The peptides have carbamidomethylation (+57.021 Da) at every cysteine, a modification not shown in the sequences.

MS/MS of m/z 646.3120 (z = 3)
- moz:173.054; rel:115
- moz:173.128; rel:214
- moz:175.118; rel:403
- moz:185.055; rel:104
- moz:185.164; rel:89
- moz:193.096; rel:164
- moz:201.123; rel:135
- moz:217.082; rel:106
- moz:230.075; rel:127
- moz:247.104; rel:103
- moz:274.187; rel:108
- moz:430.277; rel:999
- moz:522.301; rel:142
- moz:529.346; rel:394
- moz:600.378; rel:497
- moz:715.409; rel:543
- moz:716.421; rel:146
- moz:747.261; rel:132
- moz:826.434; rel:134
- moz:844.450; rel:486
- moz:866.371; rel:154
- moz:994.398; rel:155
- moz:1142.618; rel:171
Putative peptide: DGGQNWHAQVEDAVGVVR, probability 99%
Error: -2.4 ppm; Bond coverage: 12 of 17; Neutral mass: 1935.914 Da; Cleavage: one end was not made by the enzyme; Residues the ladder does not order: D1-G2, Q4-H7, G15-V16
Ions assigned:
173.054: b2
175.118: y1
230.075: b3
274.187: y2
430.277: y4
529.346: y5
600.378: y6
715.409: y7
826.434: y8-H2O
844.450: y8
866.371: b8
994.398: b9
1142.618: y11

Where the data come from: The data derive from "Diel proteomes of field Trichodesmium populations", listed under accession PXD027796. The digest was prepared with trypsin. Spectra were acquired on Q Exactive HF.